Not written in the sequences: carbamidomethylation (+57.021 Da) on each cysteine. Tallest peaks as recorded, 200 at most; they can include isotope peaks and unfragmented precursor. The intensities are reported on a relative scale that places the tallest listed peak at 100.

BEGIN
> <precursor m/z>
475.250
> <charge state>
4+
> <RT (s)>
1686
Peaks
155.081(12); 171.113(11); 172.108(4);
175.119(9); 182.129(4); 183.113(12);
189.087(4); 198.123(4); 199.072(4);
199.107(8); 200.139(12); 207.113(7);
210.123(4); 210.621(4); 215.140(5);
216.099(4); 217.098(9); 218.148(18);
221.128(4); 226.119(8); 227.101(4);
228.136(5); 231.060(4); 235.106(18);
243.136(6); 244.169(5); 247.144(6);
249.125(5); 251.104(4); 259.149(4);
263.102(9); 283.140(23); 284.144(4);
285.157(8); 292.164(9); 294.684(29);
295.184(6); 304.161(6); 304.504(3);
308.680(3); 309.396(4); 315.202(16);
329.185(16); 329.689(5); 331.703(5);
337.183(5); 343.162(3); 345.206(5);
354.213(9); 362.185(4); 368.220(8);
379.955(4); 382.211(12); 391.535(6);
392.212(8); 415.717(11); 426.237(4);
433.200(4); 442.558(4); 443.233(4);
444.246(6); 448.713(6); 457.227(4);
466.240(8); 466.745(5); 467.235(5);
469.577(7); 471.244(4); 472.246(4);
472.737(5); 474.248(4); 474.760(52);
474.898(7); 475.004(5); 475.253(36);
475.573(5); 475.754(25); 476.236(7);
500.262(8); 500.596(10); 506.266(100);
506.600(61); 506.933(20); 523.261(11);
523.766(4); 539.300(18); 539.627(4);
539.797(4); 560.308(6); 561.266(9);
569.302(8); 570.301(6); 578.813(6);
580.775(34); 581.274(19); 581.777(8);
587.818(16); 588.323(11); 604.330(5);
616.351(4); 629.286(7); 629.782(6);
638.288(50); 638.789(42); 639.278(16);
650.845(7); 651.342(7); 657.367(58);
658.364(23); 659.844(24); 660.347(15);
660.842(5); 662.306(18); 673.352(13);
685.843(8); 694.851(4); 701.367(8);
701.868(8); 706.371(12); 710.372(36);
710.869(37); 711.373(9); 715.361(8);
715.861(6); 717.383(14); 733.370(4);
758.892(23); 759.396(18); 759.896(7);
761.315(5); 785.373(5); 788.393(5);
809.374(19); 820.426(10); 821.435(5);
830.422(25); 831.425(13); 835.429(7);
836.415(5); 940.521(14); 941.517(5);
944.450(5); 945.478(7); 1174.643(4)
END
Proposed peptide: GPQVPTGSPHGSTRPPPTK
Estimated probability: 90%
Elemental formula: C82H132N26O26 | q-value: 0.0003 | Source protein: Nucleolar protein 1 (Nop2, G3GUM9) | Protein's organism: Cricetulus griseus | Observed mass: 1896.971 Da
Matched peaks: b2+ at 155.081; b3+ at 283.140; b3+ M+1 at 284.144; int(PPP) at 292.164; int(PTGS) at 343.162; a4+ at 354.213; b4+ at 382.211; y11+++ at 392.212; int(QVPT) at 426.237; p++++ at 475.253; y15+++ at 506.266; y15+++ M+1 at 506.600; y15+++ M+2 at 506.933; y10++ at 539.300; y10++ M+1 at 539.797; y11-H2O++ at 578.813; y11++ at 587.818; y11++ M+1 at 588.323; y13-H2O++ at 650.845; y13-H2O++ M+1 at 651.342; y13++ at 659.844; y13++ M+1 at 660.347; y13++ M+2 at 660.842; y14-H2O++ at 701.367; y14-NH3++ at 701.868; y14++ at 710.372; y14++ M+1 at 710.869; y14++ M+2 at 711.373; y15++ at 758.892; y15++ M+1 at 759.396; y15++ M+2 at 759.896; y9+ at 940.521; y9+ M+1 at 941.517; y11+ at 1174.643
Apparently also in the isolation window: FDDTNPEKEEAK (3+, m/z 474.88): y2+ at 218.148; b2+ at 263.102; y4+ at 476.236; y5+ at 604.330; y6+ at 733.370; y7+ at 830.422

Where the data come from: organism=Cricetulus griseus. The sample: strain: CHO-K1 (monoclonal antibody producing); material: cells; medium: SFM-II; treatment: temperature shift to 31 °C. Proteolytic enzyme: trypsin. Acquired on Orbitrap Eclipse with HCD.